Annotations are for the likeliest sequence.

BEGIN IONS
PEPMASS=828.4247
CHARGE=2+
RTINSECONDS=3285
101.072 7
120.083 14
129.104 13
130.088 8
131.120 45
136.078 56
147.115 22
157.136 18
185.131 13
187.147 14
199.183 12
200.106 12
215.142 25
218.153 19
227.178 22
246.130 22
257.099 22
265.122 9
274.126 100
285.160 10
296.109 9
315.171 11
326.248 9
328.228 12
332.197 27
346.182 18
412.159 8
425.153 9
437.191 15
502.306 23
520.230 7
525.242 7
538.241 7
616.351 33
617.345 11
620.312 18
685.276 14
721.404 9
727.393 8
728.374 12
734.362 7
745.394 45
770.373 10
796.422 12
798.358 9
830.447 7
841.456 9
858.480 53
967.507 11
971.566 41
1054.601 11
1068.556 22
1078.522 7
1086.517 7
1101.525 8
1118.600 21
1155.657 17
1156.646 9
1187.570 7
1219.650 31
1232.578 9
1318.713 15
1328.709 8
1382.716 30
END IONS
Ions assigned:
- 147.115: y1
- 218.153: y2
- 332.197: y3
- 502.306: y5
- 616.351: y6
- 745.394: y7
- 858.480: y8
- 971.566: y9
- 1118.600: y10
- 1219.650: y11
- 1382.716: y12
- 274.126: b2
- 437.191: b3
- 538.241: b4
- 685.276: b5
- 798.358: b6
- 129.104: y1-H2O
- 130.088: y1-NH3
- 315.171: y3-NH3
- 728.374: y7-NH3
- 841.456: y8-NH3
- 1054.601: y10-CH4SO
- 1155.657: y11-CH4SO
- 1318.713: y12-CH4SO
- 520.230: b4-H2O
- 734.362: b6-CH4SO
- 246.130: a2
- 770.373: a6
- 796.422: precursor-CH4SO++
- 199.183: internal-LL-CO
- 227.178: internal-LL
- 265.122: internal-YT
- 285.160: internal-NGL
- 412.159: internal-YTM[+15.9949]
- 425.153: internal-C[+57.0215]YT
- 525.242: internal-YTM[+15.9949]L
- 136.078: immonium Y
Best match: LC[+57.0215]YTM[+15.9949]LLENGLNAK
Conf.: 99%
Theoretical neutral mass: 1654.8059 Da
Precursor error: +17.5 ppm
Cleavages seen: 11 of 13
Protein: Glycerol dehydrogenase (RAK27_13715, A0AAW9K559)
Protein's organism: Carnobacterium maltaromaticum

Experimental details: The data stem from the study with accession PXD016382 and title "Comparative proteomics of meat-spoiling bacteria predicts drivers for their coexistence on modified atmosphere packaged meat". Experimental condition: material: bacterial cells; medium: meat simulation medium; time: exponential growth phase. Digested with trypsin. Precursors were fragmented using HCD; instrument: Q Exactive HF-X.